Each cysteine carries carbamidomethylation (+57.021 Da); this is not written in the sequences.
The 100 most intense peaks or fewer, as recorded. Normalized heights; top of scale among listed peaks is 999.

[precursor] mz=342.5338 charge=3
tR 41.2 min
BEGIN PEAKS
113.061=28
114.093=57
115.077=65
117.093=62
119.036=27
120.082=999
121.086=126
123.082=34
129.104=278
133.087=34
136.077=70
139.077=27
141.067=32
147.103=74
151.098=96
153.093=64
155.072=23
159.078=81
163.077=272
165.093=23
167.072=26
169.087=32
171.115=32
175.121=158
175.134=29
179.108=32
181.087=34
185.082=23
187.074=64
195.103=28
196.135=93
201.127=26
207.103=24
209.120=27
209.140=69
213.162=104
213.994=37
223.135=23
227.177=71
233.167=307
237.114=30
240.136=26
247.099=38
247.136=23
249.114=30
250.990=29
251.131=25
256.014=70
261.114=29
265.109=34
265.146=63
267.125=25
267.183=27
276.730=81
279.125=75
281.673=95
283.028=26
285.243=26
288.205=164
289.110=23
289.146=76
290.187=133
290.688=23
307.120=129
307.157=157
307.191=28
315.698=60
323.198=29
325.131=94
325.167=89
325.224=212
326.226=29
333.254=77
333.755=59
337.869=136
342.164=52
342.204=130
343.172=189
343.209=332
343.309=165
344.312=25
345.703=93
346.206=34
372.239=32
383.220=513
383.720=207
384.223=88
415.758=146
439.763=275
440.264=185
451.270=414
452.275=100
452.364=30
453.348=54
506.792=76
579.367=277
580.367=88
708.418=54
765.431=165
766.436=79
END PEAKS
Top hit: FLGEKYIR (confidence 0.99)
Theoretical neutral mass: 1024.5706 Da
Error: +8.8 ppm
Share of listed intensity explained: 49%
Cleavages seen: 6 of 7
Protein match: Large ribosomal subunit protein uL6 (RPL9, P32969)
Protein positions: 117-124
Organism: Homo sapiens
Observed mass: 1024.580 Da
Residues the ladder does not order: G3-E4
Explained peaks:
m/z 120.082: F immonium
m/z 121.086: F immonium M+1
m/z 136.077: Y immonium
m/z 159.078: GE-CO internal
m/z 171.115: LG internal
m/z 175.121: y1
m/z 187.074: GE internal
m/z 233.167: a2
m/z 281.673: y4-NH3²⁺
m/z 288.205: y2
m/z 290.187: y4²⁺
m/z 290.688: y4²⁺ M+1
m/z 345.703: y5-H2O²⁺
m/z 346.206: y5-H2O²⁺ M+1
m/z 383.220: y6²⁺
m/z 383.720: y6²⁺ M+1
m/z 384.223: y6²⁺ M+2
m/z 439.763: y7²⁺
m/z 440.264: y7²⁺ M+1
m/z 451.270: y3
m/z 452.275: y3 M+1
m/z 579.367: y4
m/z 580.367: y4 M+1
m/z 765.431: y6
m/z 766.436: y6 M+1

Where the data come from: Source organism: Homo sapiens. Fragmentation mode: HCD.